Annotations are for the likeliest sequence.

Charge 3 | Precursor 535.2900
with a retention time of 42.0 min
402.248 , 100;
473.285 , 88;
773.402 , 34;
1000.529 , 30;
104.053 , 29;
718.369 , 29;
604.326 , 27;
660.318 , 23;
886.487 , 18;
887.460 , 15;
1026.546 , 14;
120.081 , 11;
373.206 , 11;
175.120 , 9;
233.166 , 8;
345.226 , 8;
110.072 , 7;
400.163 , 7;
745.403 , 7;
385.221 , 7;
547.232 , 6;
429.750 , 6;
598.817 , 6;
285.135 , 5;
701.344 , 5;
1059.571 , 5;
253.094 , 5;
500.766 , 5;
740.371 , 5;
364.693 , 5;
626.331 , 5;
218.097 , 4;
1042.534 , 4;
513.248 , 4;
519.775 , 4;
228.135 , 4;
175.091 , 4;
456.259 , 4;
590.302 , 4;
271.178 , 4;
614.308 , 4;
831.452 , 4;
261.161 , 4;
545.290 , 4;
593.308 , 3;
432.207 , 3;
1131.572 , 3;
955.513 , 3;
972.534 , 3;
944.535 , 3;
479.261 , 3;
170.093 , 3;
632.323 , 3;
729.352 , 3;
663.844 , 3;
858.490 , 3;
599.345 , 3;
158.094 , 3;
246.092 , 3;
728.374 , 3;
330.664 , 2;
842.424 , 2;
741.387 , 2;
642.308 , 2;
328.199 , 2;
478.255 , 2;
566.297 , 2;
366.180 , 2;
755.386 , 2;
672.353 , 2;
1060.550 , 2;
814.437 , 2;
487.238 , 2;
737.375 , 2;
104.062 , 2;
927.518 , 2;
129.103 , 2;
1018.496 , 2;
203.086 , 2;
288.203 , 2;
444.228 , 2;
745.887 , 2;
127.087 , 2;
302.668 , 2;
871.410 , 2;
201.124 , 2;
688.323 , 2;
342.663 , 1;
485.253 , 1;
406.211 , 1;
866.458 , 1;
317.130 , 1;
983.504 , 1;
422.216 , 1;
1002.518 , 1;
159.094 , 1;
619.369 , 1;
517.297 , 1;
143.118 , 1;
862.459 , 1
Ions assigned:
ion	m/z
immonium M	104.053
immonium H	110.072
immonium F	120.081
y1-17	158.094
int MA-28	175.091
y1	175.120
int MA	203.086
int NM-28	218.097
int LN	228.135
a2	233.166
int NM	246.092
int HD	253.094
b2	261.161
y2-17	271.178
int FH	285.135
y2	288.203
y6^2	302.668
int NMA	317.130
y3-17	328.199
b5^2	330.664
y3	345.226
int HDL	366.180
y4-17	385.221
int FHD	400.163
y4	402.248
int FFH	432.207
y5-17	456.259
y5	473.285
int HDLL	479.261
b8^2	500.766
int FHDL	513.248
a4	517.297
b4	545.290
int FFHD	547.232
y11-17^2	590.302
y11^2	598.817
y6	604.326
a5	632.323
b5-18	642.308
b5	660.318
y12-17^2	663.844
y12^2	672.353
y7-17	701.344
y7	718.369
y13-17^2	737.375
a6	745.403
y13^2	745.887
b6-18	755.386
b6	773.402
y8	831.452
a7	858.490
b7	886.487
y9-17	927.518
y9	944.535
a8	972.534
b8-17	983.504
b8	1000.529
y10-17	1042.534
y10	1059.571
b9	1131.572
Best match: IFFHDLLNMAGGLR (prob. 0.99)
Modified residues: none
Formula: C74H114N20O18S
Theoretical neutral mass: 1602.8341 Da
Share of listed intensity explained: 82%
Backbone bonds with an ion: 13 of 13
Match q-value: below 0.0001
Taxon: Nitratidesulfovibrio vulgaris
Residues whose order the peaks leave open: none

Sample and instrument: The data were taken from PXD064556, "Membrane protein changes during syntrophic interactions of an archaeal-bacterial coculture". The study's record names Nitratidesulfovibrio vulgaris str. Hildenborough and Methanococcus maripaludis S2. The sample: material: whole cells; medium: CCMA medium, anaerobic, 37 °C; time: stationary phase. Digestion protease: trypsin. Mass spectrometer: Orbitrap Exploris 480. Fragmentation method: HCD.